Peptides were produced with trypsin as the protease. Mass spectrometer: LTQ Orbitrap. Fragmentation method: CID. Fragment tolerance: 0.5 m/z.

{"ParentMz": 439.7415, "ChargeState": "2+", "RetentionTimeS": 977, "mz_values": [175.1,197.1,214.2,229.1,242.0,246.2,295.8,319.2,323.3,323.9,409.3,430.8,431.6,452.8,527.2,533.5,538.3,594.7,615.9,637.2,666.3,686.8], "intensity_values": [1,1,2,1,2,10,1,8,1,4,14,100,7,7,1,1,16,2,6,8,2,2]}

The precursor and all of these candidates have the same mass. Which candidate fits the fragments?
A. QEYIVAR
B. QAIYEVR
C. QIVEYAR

Answer: C

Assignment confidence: 99%
Fragment assignments: 175.1 -> y1 | 246.2 -> y2 | 319.2 -> y5²⁺ | 409.3 -> y3 | 430.8 -> precursor-H2O²⁺ | 538.3 -> y4 | 637.2 -> y5